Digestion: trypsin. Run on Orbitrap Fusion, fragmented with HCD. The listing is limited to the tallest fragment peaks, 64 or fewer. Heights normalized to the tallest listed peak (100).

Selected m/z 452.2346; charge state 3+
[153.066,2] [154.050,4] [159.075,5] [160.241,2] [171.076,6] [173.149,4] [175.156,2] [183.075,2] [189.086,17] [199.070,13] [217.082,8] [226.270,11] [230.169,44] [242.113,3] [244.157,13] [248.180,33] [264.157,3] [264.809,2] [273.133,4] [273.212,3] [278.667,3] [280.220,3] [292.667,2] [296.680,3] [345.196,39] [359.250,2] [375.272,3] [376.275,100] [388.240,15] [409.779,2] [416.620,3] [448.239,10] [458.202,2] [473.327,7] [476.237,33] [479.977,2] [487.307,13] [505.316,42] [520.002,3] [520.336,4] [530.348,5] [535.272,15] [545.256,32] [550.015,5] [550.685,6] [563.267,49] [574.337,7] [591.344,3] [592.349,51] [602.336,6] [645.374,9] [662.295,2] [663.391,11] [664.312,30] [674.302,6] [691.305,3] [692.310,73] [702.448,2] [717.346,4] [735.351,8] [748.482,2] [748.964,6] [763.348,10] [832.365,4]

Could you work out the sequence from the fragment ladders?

Precursor: m/z 452.2346; charge: 3+; neutral mass: 1353.682 Da.

y series, read from the C-terminus, starting from water plus a proton (19.018):
y1 376.275: +357.257 = K(+229.16)
y2 505.316: +129.041 = E
y3 592.349: +87.033 = S
y4 663.391: +71.042 = A
Beyond the last y ion, up to the whole peptide (MH+): 691.30 = a gap, left open

b ions in order from the N-terminus, measured from a proton (1.007):
b1 345.196: +344.189 = D with the terminal +229.16
b2 476.237: +131.041 = M
b3 563.267: +87.030 = S
b4 692.310: +129.043 = E
b5 763.348: +71.038 = A
End of the b ladder to MH+ - H2O: 573.33 = a gap, left open

The matched sequence, (tmt)-DMSEASEK(tmt), has a theoretical mass of 1353.685 Da.

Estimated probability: 0.99
Fragment assignments: y(1) = 376.275, b(4) = 692.310, y(3) = 592.349, b(3) = 563.267, intact tag = 230.169, y(2) = 505.316, b(1) = 345.196, b(2) = 476.237, b(3)-H2O = 545.256, a(4) = 664.312, int SE-CO = 189.086, a(3) = 535.272, int SE-H2O = 199.070, y(2)-H2O(2+) = 244.157, y(2)-H2O = 487.307, y(4) = 663.391, a(2) = 448.239, b(5) = 763.348, y(4)-H2O = 645.374, a(5) = 735.351, int SE = 217.082, y(3)-H2O = 574.337, b(4)-H2O = 674.302, int AS = 159.075, b(6)-H2O = 832.365, y(3)(2+) = 296.680, y(1)-NH3 = 359.250